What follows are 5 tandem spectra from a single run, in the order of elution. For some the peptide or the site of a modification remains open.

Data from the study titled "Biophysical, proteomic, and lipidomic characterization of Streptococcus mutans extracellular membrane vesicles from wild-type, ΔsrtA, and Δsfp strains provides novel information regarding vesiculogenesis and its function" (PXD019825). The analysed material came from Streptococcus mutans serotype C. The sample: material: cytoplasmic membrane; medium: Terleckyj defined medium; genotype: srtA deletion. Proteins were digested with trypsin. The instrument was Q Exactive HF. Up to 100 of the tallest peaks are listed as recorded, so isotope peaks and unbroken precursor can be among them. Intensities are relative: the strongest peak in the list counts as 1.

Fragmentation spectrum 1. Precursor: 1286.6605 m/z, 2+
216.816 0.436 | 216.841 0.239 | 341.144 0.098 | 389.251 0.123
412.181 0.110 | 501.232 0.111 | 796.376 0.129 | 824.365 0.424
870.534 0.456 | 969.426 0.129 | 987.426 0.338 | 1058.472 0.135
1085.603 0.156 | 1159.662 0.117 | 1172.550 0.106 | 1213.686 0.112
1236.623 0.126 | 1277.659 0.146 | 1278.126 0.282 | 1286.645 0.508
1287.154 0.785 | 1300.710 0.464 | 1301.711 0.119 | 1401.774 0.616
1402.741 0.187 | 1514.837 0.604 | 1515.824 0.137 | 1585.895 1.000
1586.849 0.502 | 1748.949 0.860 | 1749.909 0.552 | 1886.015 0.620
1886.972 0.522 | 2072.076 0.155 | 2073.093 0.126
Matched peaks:
b3-H2O: 341.144
y3: 389.251
b4-H2O: 412.181
b5: 501.232
a7: 796.376
b7: 824.365
y8: 870.534
b8-H2O: 969.426
b8: 987.426
b9: 1058.472
y11: 1213.686
precursor-H2O^2: 1277.659
precursor-NH3^2: 1278.126
y12: 1300.710
y12 13C: 1301.711
y13: 1401.774
y14: 1514.837
y15: 1585.895
y16: 1748.949
y17: 1886.015
y18: 2072.076
y18 13C: 2073.093
Best match: ETQAAWHYALTSQNTPTALVLTR - 90%
Calculated mass: 2571.3082 Da | Mass error: -0.7 ppm | Bond coverage: 10 of 22 | Protein: Transketolase (tkt, A0AAX1K0X2) | Organism: Streptococcus mutans

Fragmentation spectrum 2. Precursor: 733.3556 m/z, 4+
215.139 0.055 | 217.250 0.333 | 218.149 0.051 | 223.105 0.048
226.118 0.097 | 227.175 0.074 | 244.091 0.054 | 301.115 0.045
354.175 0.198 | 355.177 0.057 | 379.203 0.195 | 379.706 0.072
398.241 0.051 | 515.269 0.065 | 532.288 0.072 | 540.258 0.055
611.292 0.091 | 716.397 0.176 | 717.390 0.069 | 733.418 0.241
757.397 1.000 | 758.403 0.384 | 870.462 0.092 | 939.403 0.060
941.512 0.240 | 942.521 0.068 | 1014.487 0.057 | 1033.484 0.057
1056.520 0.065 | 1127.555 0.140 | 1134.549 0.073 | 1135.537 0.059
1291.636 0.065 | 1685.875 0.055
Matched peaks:
y2: 218.149
int(PQ): 226.118
b2: 227.175
int(NE): 244.091
int(GNE): 301.115
int(PQQ): 354.175
int(PQQ) 13C: 355.177
y6^2: 379.203
y6^2 13C: 379.706
y4: 532.288
int(PQQW): 540.258
int(PQQWA): 611.292
y6: 757.397
y6 13C: 758.403
y8: 941.512
y8 13C: 942.521
b9: 1056.520
b10: 1127.555
Best match: LLLSHQC(cam)GFASC(cam)DSGNELAIPQQWAK - 90%
Calculated mass: 2929.3851 Da | Mass error: +2.8 ppm | Bond coverage: 7 of 25 | Protein: Cobalamin-independent methionine synthase II family protein (IGS65_001245, A0AAX1K2Z1) | Organism: Streptococcus mutans

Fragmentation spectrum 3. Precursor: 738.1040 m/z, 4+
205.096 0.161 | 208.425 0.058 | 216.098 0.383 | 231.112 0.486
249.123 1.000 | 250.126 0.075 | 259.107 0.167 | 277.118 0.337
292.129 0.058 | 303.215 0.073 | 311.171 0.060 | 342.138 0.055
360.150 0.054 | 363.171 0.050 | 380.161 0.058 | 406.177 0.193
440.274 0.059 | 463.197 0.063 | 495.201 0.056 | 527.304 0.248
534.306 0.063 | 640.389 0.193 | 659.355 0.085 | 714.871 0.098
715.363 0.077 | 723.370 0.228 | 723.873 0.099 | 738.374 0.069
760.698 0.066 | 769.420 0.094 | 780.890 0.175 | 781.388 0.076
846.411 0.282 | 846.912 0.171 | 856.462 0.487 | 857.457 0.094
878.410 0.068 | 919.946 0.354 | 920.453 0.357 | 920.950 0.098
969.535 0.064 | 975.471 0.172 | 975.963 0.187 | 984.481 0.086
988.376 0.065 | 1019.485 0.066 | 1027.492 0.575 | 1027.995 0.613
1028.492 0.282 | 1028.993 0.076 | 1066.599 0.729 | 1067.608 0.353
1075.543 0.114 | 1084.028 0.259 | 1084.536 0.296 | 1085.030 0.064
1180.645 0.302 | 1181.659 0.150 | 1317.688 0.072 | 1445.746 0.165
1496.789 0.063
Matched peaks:
int(FG): 205.096
int(SQ): 216.098
a2: 249.123
a2 13C: 250.126
b2-H2O: 259.107
b2: 277.118
int(FGS): 292.129
y2: 303.215
int(GSSQ): 360.150
b3-H2O: 406.177
y3: 440.274
b4-H2O: 463.197
y4: 527.304
y5: 640.389
y11^2: 659.355
y12-NH3^2: 714.871
y12^2: 723.370
y12^2 13C: 723.873
y6: 769.420
y13^2: 780.890
y13^2 13C: 781.388
y14^2: 846.411
y14^2 13C: 846.912
y7: 856.462
b8-H2O: 878.410
y15^2: 919.946
y15^2 13C: 920.453
y15^2 13C2: 920.950
y8: 969.535
y16-NH3^2: 975.471
y17^2: 1027.492
y17^2 13C: 1027.995
y17^2 13C2: 1028.492
y17^2 13C3: 1028.993
y9: 1066.599
y9 13C: 1067.608
y18-NH3^2: 1075.543
y18^2: 1084.028
y18^2 13C: 1084.536
y18^2 13C2: 1085.030
y10: 1180.645
y10 13C: 1181.659
y11: 1317.688
y12: 1445.746
Best match: EFFGSSQLSQFMDQHNPLSELSHKR - 99%
Calculated mass: 2948.3875 Da | Mass error: -0.2 ppm | Bond coverage: 17 of 24 | Protein: DNA-directed RNA polymerase subunit beta (rpoB, Q8DS46) | Organism: Streptococcus mutans

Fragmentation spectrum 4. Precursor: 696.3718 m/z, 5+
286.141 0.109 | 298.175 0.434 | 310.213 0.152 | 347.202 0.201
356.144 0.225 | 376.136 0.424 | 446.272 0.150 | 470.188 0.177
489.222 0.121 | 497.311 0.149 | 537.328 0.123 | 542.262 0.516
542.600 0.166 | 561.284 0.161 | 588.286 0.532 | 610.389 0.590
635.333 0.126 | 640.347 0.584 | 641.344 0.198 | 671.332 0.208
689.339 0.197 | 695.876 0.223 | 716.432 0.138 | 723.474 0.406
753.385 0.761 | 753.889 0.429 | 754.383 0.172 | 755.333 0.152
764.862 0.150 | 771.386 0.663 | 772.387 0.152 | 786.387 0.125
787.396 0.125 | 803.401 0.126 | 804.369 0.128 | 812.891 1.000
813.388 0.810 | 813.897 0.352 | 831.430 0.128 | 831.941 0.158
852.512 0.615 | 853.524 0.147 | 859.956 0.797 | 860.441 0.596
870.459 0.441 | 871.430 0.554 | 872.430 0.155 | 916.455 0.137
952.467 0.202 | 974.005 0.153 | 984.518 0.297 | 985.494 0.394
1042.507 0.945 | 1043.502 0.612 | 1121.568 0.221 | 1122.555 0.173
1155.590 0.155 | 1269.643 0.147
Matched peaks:
int(LGD): 286.141
int(TVP): 298.175
int(PVI): 310.213
y3: 347.202
int(PEE): 356.144
int(PMM(ox)): 376.136
y4: 446.272
int(PEEN): 470.188
int(PMM(ox)L): 489.222
b5: 497.311
y15^3: 542.262
y15^3 13C: 542.600
int(PMM(ox)LV): 588.286
b6: 610.389
y6: 640.347
y6 13C: 641.344
int(PMM(ox)LVT): 689.339
b7: 723.474
y7-H2O: 753.385
y7-H2O 13C: 754.383
y7: 771.386
y7 13C: 772.387
y15-NH3^2: 804.369
y15^2: 812.891
y15^2 13C: 813.388
b8: 852.512
y8: 870.459
y9: 985.494
y10: 1042.507
y10 13C: 1043.502
y11: 1155.590
y12: 1269.643
Best match: TAKPVILEPMM(ox)LVTITVPEENLGDVMGHVTAR - 45%; TAKPVILEPM(ox)MLVTITVPEENLGDVMGHVTAR - 40%
Protein: Elongation factor G (fusA, Q8DVV4) | Organism: Streptococcus mutans

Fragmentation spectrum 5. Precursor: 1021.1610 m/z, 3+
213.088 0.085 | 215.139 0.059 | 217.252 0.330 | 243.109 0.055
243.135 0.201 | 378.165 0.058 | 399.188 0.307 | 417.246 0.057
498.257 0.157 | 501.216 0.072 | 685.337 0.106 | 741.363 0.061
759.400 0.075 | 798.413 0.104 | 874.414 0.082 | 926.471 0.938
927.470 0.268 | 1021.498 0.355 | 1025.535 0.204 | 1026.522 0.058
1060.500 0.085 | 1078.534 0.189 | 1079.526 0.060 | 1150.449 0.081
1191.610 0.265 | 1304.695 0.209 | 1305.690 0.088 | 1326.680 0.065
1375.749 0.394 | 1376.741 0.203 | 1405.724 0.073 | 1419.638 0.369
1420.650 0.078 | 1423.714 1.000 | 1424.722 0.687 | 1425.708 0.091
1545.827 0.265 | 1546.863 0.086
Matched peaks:
int(TFE): 378.165
int(PTAE): 399.188
int(PTAEV): 498.257
y7: 926.471
y7 13C: 927.470
y8: 1025.535
b10: 1150.449
y12: 1423.714
y12 13C: 1424.722
Best match: EDTFELADNDYVLIPTAEVPLTNYYR - 60%